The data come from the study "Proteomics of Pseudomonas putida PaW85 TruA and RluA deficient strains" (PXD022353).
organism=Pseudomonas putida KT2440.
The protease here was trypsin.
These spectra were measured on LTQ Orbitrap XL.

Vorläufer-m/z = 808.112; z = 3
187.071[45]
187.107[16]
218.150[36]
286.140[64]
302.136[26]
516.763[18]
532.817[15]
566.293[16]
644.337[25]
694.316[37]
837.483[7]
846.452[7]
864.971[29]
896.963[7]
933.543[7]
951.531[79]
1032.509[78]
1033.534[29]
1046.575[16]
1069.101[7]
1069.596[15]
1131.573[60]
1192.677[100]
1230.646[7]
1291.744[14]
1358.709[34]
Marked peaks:
y2 +AK 218.150
y8 837.483
y9 +N 951.531
y10²⁺ +I 532.817
y12 +GA 1192.677
y13 +V 1291.744
y18²⁺ 933.543
y21²⁺ +AAE 1069.101
b2 +DA 187.071
b3 +V 286.140
b7 694.316
b10 +PLQ 1032.509
b10²⁺ 516.763
b11 +V 1131.573
b11²⁺ 566.293
b12 +V 1230.646
b13²⁺ +G 644.337
b14 +A 1358.709
y21²⁺+i 1069.596
Possible peptides:
#1 DAVAAEHPLQVVGAINANHALLAK (prob. 0.99)
Modifications: none | Elemental formula: C107H176N32O32 | Bond coverage: 12 of 23 | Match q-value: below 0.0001 | Source protein: 2-methylisocitrate lyase (prpB, Q88KF6) | Residues: 13-36 | Protein's organism: Pseudomonas putida | Neutral mass: 2421.314 Da